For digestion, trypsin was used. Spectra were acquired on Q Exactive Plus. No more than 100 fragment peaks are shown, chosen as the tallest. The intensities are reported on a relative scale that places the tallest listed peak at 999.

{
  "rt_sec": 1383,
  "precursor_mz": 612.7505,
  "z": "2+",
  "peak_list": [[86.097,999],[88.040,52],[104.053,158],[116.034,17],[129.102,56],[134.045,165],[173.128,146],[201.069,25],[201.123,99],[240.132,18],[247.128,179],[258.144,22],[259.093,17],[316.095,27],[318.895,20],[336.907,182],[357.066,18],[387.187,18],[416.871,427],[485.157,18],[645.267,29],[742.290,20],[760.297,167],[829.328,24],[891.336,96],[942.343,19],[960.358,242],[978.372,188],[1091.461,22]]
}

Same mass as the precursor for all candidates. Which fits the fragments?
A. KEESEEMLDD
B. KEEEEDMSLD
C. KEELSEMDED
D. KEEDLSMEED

Candidate B: KEEEEDMSLD. The number of matched b and y ions is 4 for A, 9 for B, 4 for C and 4 for D.

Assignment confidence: near certain
Marked peaks: {"134.05": "y(1)+", "247.13": "y(2)+", "258.14": "b(2)+", "387.19": "b(3)+", "645.27": "b(5)+", "760.30": "b(6)+", "891.34": "b(7)+", "978.37": "b(8)+", "1091.46": "b(9)+", "116.03": "y(1)-H2O+", "240.13": "b(2)-H2O+", "742.29": "b(6)-H2O+", "960.36": "b(8)-H2O+", "173.13": "internal SL-CO", "201.12": "internal SL", "259.09": "internal EE", "86.10": "imm L/I", "88.04": "imm D", "104.05": "imm M"}